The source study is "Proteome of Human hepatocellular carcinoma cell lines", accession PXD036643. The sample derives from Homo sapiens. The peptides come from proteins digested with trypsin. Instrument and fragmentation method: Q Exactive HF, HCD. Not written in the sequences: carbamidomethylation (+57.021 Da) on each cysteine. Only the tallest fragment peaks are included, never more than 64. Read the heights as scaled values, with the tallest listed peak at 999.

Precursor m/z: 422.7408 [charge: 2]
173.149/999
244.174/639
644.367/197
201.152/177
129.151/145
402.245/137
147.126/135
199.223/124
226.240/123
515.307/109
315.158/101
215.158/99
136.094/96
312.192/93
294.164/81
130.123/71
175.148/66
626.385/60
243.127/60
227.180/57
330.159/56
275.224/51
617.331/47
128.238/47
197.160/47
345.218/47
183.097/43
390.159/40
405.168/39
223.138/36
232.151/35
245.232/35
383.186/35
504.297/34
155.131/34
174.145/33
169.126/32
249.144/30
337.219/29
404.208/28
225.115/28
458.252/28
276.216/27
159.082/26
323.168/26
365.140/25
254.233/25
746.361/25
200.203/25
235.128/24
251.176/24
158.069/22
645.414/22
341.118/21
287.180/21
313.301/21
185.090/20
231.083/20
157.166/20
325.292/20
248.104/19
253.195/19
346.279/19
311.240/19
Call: SLEISAPK (99%)
Mods: none; Calculated monoisotopic mass: 843.4702 Da; Precursor error: -3.7 ppm; Share of listed intensity explained: 23%; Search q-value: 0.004; Protein match: Neuroblast differentiation-associated protein AHNAK (AHNAK, Q09666); Residues: 4908-4915; Peptide ends: one end was not made by the enzyme; Residues whose order the peaks leave open: S1-L2, S5-A6, P7-K8
Labelled peaks:
173.149/999 unknown
244.174/639 y2
644.367/197 y6
201.152/177 unknown
129.151/145 unknown
402.245/137 y4
147.126/135 unknown
199.223/124 unknown
226.240/123 unknown
515.307/109 y5
315.158/101 unknown
215.158/99 unknown
136.094/96 unknown
312.192/93 unknown
294.164/81 unknown
130.123/71 unknown
175.148/66 unknown
626.385/60 unknown
243.127/60 unknown
227.180/57 unknown
330.159/56 b3
275.224/51 unknown
617.331/47 unknown
128.238/47 unknown
197.160/47 unknown
345.218/47 unknown
183.097/43 unknown
390.159/40 unknown
405.168/39 unknown
223.138/36 unknown
232.151/35 unknown
245.232/35 unknown
383.186/35 unknown
504.297/34 unknown
155.131/34 unknown
174.145/33 unknown
169.126/32 unknown
249.144/30 unknown
337.219/29 unknown
404.208/28 unknown
225.115/28 unknown
458.252/28 unknown
276.216/27 unknown
159.082/26 unknown
323.168/26 unknown
365.140/25 unknown
254.233/25 unknown
746.361/25 unknown
200.203/25 unknown
235.128/24 unknown
251.176/24 unknown
158.069/22 unknown
645.414/22 unknown
341.118/21 unknown
287.180/21 unknown
313.301/21 unknown
185.090/20 unknown
231.083/20 unknown
157.166/20 unknown
325.292/20 unknown
248.104/19 unknown
253.195/19 unknown
346.279/19 unknown
311.240/19 unknown